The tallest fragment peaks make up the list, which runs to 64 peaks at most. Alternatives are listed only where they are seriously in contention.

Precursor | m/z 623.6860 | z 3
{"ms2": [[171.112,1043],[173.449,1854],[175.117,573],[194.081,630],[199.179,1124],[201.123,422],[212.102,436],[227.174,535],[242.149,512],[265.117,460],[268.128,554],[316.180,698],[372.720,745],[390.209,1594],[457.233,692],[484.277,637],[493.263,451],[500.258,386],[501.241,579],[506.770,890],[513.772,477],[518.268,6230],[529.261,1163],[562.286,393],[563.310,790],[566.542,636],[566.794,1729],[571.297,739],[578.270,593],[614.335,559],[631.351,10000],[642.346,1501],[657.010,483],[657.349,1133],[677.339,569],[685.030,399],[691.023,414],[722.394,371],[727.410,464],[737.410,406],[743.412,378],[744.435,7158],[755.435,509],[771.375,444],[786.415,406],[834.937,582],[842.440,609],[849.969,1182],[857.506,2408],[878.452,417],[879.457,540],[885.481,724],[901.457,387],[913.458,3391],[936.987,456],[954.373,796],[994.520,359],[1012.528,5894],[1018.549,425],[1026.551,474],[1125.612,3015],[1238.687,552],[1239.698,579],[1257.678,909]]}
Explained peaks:
175.12: y1
390.21: y3
518.27: y4
631.35: y5
316.18: y5^2
744.44: y6
372.72: y6^2
1257.68: y11
849.97: y15^2
885.48: y16^2
171.11: b2
242.15: b3
484.28: b5
913.46: b9
457.23: b9^2
1012.53: b10
506.77: b10^2
1125.61: b11
563.31: b11^2
1238.69: b12
500.26: y4-H2O
501.24: y4-NH3
994.52: b10-H2O
199.18: internal-LL-CO
227.17: internal-LL
1239.70: b12 13C
Best match: VAAELKDGEVLLLQNTR
Reliability: confident, 99%
Theoretical neutral mass: 1868.0367 Da
Error: -0.3 ppm
Explained intensity: 66%
Backbone bonds with an ion: 12 of 16
Order taken from the database: E4-L5, D7-E9, N15-T16

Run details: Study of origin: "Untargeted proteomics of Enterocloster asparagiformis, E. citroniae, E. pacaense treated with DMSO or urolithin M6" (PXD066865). Experimental condition: material: cell lysate; treatment: vehicle (DMSO); time: 4 h. Cleaved with trypsin. The instrument used was Orbitrap Fusion.